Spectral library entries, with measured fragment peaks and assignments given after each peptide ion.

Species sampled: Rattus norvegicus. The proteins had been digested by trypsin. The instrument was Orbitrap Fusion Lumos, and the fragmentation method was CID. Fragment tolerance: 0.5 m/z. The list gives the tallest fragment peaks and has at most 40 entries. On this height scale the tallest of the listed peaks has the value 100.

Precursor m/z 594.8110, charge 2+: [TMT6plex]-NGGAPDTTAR
- 230.18 5
- 289.16 10
- 316.29 4 (a1)
- 344.16 6 (b1)
- 448.23 70 (y4)
- 449.06 5 (y4 13C)
- 454.27 11
- 458.32 4 (b3)
- 463.24 5
- 501.15 6
- 515.93 4
- 528.32 4
- 529.26 19 (b4)
- 541.29 8
- 546.38 5
- 550.47 6
- 561.55 5
- 562.50 7
- 563.39 10 (y5)
- 564.75 21
- 566.30 4
- 572.95 18
- 573.88 12
- 576.88 12
- 577.96 5
- 586.02 100 (precursor-H2O^2+)
- 588.65 15
- 660.29 7 (y6)
- 731.32 5 (y7)
- 741.36 71 (b6)
- 842.46 4 (b7)
- 845.36 10 (y9)
- 899.48 14
- 900.54 14
- 943.39 4 (b8)
- 1014.48 13 (b9)
- 1030.55 11
- 1031.54 8
- 1032.53 5
- 1034.45 4
Match confidence: confident

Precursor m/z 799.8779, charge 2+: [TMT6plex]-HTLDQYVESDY
- 494.36 7
- 513.09 3 (y4)
- 529.79 2
- 543.78 7
- 581.28 2 (b3)
- 608.24 15
- 612.33 2 (y5)
- 635.30 3
- 642.95 4
- 651.83 7
- 666.67 4
- 672.37 3
- 691.26 4
- 696.37 5 (b4)
- 700.36 11 (b10-H2O^2+)
- 708.60 3
- 709.34 46 (b10^2+)
- 717.13 3
- 722.24 3
- 734.38 3
- 759.40 3
- 766.98 4
- 768.34 100
- 769.22 5
- 771.30 3
- 772.69 5
- 775.17 3
- 776.95 3
- 777.94 3
- 781.88 7
- 783.14 4
- 788.47 3
- 790.88 15 (precursor-H2O^2+)
- 824.39 5 (b5)
- 862.73 4
- 863.50 3
- 963.39 2
- 987.52 11 (b6)
- 1086.58 24 (b7)
- 1215.66 5 (b8)
Match confidence: confident

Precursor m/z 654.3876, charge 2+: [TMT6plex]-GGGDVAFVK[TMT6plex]
- 230.17 13
- 376.23 36 (y1)
- 419.30 4
- 444.23 3
- 475.32 21 (y2)
- 515.23 3
- 516.27 98 (b4)
- 575.30 8
- 576.32 3
- 604.56 4
- 615.46 33 (b5)
- 621.54 46
- 622.40 45
- 632.76 8
- 638.72 6
- 641.97 5
- 642.77 5
- 645.31 19 (precursor-H2O^2+)
- 647.99 3
- 686.36 27 (b6)
- 693.42 22 (y4)
- 714.19 3
- 784.13 3
- 792.47 82 (y5)
- 793.48 7 (y5 13C)
- 805.38 4 (a7)
- 819.57 3
- 833.43 33 (b7)
- 904.51 4 (a8)
- 907.55 4 (y6)
- 932.51 32 (b8)
- 950.46 6
- 964.59 5 (y7)
- 1021.60 6 (y8)
- 1046.63 5
- 1078.60 16
- 1132.62 6
- 1149.66 100
- 1150.64 27
- 1151.67 4
Match confidence: confident